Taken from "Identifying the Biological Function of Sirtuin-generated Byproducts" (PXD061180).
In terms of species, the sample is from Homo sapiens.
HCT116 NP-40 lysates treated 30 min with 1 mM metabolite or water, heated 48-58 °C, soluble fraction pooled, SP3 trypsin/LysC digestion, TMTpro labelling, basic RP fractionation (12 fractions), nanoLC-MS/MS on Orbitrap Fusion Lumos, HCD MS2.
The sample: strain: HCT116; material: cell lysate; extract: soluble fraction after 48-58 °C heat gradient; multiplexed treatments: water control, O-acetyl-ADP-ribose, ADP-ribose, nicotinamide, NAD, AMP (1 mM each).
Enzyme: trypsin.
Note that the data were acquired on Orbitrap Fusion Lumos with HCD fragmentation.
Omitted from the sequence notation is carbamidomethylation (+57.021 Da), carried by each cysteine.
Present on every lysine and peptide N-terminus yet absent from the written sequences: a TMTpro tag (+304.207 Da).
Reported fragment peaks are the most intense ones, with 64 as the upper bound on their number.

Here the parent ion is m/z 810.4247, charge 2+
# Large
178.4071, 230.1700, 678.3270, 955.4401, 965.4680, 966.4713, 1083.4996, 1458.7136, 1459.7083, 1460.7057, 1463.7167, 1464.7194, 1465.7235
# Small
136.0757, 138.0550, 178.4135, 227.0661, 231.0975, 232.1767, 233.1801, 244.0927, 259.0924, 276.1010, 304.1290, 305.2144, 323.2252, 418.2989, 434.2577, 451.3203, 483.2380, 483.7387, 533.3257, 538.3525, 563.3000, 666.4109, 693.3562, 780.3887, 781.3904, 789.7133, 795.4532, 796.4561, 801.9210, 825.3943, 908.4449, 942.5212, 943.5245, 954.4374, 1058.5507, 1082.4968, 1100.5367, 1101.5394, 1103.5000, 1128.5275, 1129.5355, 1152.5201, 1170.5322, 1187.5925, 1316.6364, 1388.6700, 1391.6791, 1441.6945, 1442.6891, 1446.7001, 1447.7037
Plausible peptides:
#1 EEDFEQSK (near certain)
Modified residues: only the fixed ones
Elemental formula: C58[13C]14H112N12[15N]4O25
Explained intensity: 16%
Bonds covered: 7 of 7
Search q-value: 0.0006
Protein: Transcription factor 20 (TCF20, Q9UGU0)
Residues: 930-937
Fragment ions:
678.3270: b3
434.2577: b1
451.3203: y1
305.2144: tag ion
538.3525: y2
954.4374: b5
942.5212: y5
666.4109: y3
563.3000: b2
1082.4968: b6
825.3943: b4
795.4532: y4